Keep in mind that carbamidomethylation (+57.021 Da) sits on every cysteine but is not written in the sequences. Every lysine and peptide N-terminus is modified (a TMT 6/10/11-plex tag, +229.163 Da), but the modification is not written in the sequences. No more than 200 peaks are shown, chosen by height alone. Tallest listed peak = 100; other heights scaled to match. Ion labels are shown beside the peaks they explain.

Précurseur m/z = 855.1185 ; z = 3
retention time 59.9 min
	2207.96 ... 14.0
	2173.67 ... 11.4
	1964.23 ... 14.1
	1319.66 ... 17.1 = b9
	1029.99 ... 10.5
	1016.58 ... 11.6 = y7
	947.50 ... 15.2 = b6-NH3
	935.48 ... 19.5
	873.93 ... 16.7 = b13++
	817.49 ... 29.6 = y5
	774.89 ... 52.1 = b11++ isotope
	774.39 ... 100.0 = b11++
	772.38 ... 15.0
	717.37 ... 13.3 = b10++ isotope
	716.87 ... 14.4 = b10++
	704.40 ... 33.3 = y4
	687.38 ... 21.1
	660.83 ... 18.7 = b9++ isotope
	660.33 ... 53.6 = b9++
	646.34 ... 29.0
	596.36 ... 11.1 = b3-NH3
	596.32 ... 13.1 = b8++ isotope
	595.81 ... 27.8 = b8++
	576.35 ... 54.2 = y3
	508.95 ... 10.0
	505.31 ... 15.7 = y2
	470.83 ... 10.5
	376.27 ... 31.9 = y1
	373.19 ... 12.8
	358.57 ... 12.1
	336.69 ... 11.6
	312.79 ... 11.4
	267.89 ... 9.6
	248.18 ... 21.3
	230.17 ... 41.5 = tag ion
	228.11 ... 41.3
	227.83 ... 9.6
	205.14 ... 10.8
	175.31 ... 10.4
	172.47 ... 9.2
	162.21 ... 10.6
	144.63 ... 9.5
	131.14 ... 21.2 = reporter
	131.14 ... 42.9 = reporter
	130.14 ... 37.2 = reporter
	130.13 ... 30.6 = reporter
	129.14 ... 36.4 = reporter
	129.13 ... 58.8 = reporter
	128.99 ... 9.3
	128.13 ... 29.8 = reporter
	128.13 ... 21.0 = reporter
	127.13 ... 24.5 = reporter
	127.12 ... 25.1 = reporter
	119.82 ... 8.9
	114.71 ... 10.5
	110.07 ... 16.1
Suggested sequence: VRQYTSPEEIDAQLQAEK - 0.90
PTMs: only the fixed ones; Monoisotopic mass: 2562.3695 Da; Precursor error: -14.0 ppm; Explained intensity: 70%; Backbone bonds with an ion: 9 of 17; Source protein: 28 kDa heat- and acid-stable phosphoprotein (Pdap1, Q3UHX2); Protein positions: 14-31; Taxon: Mus musculus; Residues the ladder does not order: V1-E8, A12-Q13

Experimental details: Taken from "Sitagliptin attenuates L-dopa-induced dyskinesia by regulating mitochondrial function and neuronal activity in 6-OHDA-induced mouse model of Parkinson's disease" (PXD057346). The sample comes from Mus musculus. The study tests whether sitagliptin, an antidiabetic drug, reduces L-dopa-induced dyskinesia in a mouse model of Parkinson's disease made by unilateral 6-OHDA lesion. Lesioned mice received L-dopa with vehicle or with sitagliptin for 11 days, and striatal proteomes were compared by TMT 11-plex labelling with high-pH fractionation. Protease used: trypsin. How were the spectra acquired? On Orbitrap Exploris 240, using HCD.